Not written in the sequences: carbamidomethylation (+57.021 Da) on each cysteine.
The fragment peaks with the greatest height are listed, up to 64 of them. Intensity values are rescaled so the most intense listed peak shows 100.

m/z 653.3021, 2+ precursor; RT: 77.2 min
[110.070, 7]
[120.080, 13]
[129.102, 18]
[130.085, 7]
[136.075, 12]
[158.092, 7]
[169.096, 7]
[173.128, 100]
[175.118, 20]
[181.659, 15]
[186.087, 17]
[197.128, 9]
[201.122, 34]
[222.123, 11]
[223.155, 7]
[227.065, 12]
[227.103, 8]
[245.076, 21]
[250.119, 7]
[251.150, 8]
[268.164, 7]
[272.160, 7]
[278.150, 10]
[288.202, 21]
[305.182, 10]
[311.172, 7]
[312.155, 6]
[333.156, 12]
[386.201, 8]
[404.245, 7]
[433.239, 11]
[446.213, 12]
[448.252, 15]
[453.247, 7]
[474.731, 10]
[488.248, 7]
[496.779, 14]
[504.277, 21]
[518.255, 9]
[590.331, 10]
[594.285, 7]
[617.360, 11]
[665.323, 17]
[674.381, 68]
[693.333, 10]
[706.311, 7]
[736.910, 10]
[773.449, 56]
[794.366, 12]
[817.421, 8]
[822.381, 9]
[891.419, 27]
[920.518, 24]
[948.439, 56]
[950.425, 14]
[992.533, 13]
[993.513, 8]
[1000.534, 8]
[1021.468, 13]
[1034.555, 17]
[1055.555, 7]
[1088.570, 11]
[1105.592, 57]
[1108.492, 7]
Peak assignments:
120.080: imm F
158.092: y1-NH3
175.118: y1
227.065: b2-H2O
245.076: b2
268.164: internal-IGP
288.202: y2
386.201: y3-NH3
446.213: y7²⁺
518.255: y4
665.323: y5
794.366: y6
891.419: y7
948.439: y8
Leading candidate: EDIGPEFDDLR 0.99
Elemental formula: C56H84N14O22
Precursor error: +0.9 ppm
Explained intensity: 24%
Cleavages seen: 8 of 10
Protein's organism: Mycobacterium tuberculosis
Neutral mass: 1304.590 Da
Further peaks fit a co-eluting peptide: TVANFVGLAQGTK [z=2] - b2 201.122, b3 272.160, y3 305.182, y4 433.239, y5 504.277, y6 617.360, y7 674.381, y8 773.449, y9 920.518, y10 1034.555, y11 1105.592

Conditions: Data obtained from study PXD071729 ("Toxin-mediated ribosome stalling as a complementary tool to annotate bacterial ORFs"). The sample material stems from Mycobacterium tuberculosis H37Rv. The proteins had been digested by trypsin. What were the spectra measured on? Orbitrap Eclipse.